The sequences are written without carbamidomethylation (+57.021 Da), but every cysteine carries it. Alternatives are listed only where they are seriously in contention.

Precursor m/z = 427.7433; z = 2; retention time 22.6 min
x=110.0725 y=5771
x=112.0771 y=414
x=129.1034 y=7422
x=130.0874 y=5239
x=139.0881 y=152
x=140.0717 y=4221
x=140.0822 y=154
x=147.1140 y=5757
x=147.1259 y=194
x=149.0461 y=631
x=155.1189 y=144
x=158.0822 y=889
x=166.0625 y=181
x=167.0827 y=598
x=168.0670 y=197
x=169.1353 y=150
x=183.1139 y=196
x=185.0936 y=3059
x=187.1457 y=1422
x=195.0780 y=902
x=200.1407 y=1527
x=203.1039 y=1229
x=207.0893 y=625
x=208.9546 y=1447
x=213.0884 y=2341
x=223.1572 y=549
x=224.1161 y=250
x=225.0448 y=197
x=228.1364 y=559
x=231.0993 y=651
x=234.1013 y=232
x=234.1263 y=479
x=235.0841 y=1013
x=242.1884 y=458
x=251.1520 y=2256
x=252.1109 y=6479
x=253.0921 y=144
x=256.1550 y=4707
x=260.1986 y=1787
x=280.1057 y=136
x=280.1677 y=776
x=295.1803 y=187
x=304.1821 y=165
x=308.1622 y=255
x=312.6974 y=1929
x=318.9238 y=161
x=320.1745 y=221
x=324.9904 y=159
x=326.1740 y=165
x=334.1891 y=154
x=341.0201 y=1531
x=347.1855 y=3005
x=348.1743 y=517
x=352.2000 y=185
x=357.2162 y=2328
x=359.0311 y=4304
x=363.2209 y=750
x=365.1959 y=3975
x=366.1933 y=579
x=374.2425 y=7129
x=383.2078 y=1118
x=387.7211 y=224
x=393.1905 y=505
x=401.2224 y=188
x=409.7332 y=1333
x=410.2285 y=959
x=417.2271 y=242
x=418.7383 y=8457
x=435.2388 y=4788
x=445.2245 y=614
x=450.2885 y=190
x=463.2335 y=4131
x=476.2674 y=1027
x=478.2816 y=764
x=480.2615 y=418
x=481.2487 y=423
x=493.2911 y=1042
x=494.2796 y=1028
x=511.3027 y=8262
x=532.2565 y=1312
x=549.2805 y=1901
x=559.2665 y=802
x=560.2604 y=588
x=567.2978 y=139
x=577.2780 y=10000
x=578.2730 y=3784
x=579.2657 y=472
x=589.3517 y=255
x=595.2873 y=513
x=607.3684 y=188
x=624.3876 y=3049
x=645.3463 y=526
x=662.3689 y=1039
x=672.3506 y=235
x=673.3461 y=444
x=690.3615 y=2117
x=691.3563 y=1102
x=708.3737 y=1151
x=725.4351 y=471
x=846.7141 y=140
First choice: ETLHNLK
Confidence in the match: 99%
Next best: n/a
Chemical formula: C37H63N11O12
Precursor mass error: +7.3 ppm
Intensity explained: 66%
Source protein: S-methyl-5'-thioadenosine phosphorylase (MTAP, Q13126)
Order not shown by the fragments: none
Assignments: 110.0725 -> H immonium, 129.1034 -> y1-H2O, 130.0874 -> y1-NH3, 147.1140 -> y1, 200.1407 -> internal-NL-CO, 203.1039 -> a2, 213.0884 -> b2-H2O, 223.1572 -> internal-LH-CO, 224.1161 -> internal-HN-CO, 228.1364 -> internal-NL, 231.0993 -> b2, 242.1884 -> y2-H2O, 251.1520 -> internal-LH, 252.1109 -> internal-HN, 256.1550 -> y4(2+), 260.1986 -> y2, 304.1821 -> y5-NH3(2+), 312.6974 -> y5(2+), 326.1740 -> b3-H2O, 334.1891 -> internal-TLH-H2O, 352.2000 -> internal-TLH, 357.2162 -> y3-NH3, 363.2209 -> y6(2+), 365.1959 -> internal-LHN, 374.2425 -> y3, 418.7383 -> parent-H2O(2+), 463.2335 -> b4-H2O, 478.2816 -> internal-LHNL, 481.2487 -> b4, 493.2911 -> y4-H2O, 494.2796 -> y4-NH3, 511.3027 -> y4, 577.2780 -> b5-H2O, 595.2873 -> b5, 624.3876 -> y5, 690.3615 -> b6-H2O, 708.3737 -> b6, 725.4351 -> y6

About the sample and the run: The sample under study is from Homo sapiens. Note that fragmentation was by HCD.